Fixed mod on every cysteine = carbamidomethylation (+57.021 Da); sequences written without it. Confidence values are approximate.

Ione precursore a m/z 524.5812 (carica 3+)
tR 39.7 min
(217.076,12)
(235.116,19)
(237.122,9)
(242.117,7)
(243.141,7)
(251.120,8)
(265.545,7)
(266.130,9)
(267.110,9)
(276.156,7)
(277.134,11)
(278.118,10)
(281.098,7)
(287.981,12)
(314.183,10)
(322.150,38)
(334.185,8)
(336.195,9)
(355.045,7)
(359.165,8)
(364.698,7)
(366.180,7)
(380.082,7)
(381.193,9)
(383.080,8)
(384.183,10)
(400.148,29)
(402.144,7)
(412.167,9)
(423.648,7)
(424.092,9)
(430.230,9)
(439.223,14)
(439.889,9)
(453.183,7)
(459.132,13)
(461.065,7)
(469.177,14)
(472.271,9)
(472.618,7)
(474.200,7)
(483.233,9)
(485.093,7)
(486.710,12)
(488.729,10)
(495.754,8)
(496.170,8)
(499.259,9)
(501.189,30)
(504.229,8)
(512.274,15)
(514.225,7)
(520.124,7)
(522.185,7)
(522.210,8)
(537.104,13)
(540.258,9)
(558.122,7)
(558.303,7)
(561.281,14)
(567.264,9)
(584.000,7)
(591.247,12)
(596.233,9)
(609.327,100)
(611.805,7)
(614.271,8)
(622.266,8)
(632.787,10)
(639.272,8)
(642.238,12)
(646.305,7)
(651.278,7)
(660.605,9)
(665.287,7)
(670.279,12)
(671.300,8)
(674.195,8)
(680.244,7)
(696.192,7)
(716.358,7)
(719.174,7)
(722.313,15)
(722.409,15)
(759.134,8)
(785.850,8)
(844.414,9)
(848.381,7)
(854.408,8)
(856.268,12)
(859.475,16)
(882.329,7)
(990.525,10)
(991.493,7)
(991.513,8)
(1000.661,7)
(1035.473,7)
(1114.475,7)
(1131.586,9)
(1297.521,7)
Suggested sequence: YWTMMHIPHVEK (0.99)
Modified residues: none; Monoisotopic mass: 1570.7425 Da; Matched intensity: 28%; Cleavages seen: 8 of 11; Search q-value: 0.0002; Neutral mass: 1570.722 Da; Specificity: one end was not made by the enzyme; Residues whose order the peaks leave open: Y1-W2, H9-V10, E11-K12
Marked peaks: y5 (609.33), a2 (322.15), internal-TMMH (501.19), internal-MMH (400.15), y7 (859.48), y4 (512.27), y6 (722.41), y9(2+) (561.28), y8 (990.53), y8(2+) (495.75), internal-PHV (334.19), y2 (276.16), y10(2+) (611.81)

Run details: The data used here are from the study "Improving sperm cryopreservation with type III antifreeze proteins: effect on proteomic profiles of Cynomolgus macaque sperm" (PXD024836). Conditions of this sample: organism: Macaca fascicularis; material: sperm. The digesting enzyme was trypsin. These spectra were measured on timsTOF Pro.